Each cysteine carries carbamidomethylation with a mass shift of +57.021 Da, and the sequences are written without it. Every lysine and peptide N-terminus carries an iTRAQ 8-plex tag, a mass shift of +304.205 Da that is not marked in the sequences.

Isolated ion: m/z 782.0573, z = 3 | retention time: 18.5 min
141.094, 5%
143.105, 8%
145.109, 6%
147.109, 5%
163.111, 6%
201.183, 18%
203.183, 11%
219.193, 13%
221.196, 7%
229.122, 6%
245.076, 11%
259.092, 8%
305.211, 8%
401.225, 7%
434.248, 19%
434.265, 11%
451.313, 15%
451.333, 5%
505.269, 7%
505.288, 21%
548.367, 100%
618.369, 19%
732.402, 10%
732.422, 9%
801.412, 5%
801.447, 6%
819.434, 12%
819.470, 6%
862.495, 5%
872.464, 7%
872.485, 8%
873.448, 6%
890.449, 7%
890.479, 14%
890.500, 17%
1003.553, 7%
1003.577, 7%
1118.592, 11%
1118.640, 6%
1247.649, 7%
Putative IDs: {"EALNSALDEEM[+15.9949]SADPK": "99%"}
Mods: oxidation on M11
Formula: C84[13C]14H162N24[15N]2O37S
Theoretical neutral mass: 2343.1725 Da
Precursor error: -9.6 ppm
Bonds covered: 11 of 15
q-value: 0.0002
Precursor neutral mass: 2343.150 Da
Interpreted peaks:
141.094, 5% "?"
143.105, 8% "?"
145.109, 6% "?"
147.109, 5% "?"
163.111, 6% "?"
201.183, 18% "?"
203.183, 11% "?"
219.193, 13% "?"
221.196, 7% "?"
229.122, 6% "?"
245.076, 11% "int(DE)"
259.092, 8% "int(EE)"
305.211, 8% "tag ion"
401.225, 7% "?"
434.248, 19% "b1"
434.265, 11% "?"
451.313, 15% "y1"
451.333, 5% "?"
505.269, 7% "?"
505.288, 21% "b2"
548.367, 100% "y2"
618.369, 19% "b3"
732.402, 10% "?"
732.422, 9% "b4"
801.412, 5% "?"
801.447, 6% "b5-H2O"
819.434, 12% "b5"
819.470, 6% "?"
862.495, 5% "?"
872.464, 7% "?"
872.485, 8% "b6-H2O"
873.448, 6% "b6-NH3"
890.449, 7% "?"
890.479, 14% "b6"
890.500, 17% "?"
1003.553, 7% "?"
1003.577, 7% "b7"
1118.592, 11% "b8"
1118.640, 6% "?"
1247.649, 7% "b9"

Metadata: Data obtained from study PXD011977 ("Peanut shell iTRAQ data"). Derived from Arachis hypogaea. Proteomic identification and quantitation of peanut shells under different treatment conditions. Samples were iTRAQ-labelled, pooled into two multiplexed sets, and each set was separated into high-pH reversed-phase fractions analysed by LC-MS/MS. Enzyme used for proteolysis: trypsin. Mass spectrometer used: TripleTOF 5600.